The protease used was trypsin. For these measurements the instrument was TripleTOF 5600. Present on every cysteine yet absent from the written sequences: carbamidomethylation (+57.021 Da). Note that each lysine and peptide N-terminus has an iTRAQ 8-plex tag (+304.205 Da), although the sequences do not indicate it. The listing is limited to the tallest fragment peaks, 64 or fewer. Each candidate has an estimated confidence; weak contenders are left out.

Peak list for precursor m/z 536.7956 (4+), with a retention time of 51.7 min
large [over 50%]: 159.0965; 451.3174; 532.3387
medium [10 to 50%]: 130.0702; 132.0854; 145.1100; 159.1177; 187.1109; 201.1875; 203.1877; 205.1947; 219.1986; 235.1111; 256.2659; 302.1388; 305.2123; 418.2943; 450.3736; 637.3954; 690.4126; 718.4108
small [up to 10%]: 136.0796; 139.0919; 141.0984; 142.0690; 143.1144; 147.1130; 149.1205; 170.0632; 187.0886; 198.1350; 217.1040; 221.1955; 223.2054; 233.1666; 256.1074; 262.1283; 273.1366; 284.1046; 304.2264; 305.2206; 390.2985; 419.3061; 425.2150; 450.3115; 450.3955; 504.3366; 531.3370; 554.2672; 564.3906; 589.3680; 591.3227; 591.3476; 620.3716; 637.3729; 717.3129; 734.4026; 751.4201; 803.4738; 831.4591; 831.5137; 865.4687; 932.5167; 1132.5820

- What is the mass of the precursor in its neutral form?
  It is 2143.153 Da, since (m/z − 1.00728) × 4 gives that value.

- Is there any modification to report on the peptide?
  Nope.

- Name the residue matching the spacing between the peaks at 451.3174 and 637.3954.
  Peak-to-peak difference 186.0780; matches tryptophan (W), residue mass 186.0793.

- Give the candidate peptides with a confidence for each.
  {"LNWLSVDFNNWK": "high"}

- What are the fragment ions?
  * 305.2123 = tag ion
* 390.2985 = a1
* 418.2943 = b1
* 451.3174 = y1
* 504.3366 = a2
* 532.3387 = b2
* 620.3716 = y2-NH3
* 637.3954 = y2
* 690.4126 = a3
* 718.4108 = b3
* 734.4026 = y3-NH3
* 831.5137 = b4
* 865.4687 = y4

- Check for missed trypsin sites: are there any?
  Missed sites: 0.

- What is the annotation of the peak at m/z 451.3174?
  What appears at m/z 451.3174 is y1, namely the last residue (K), charge 1+.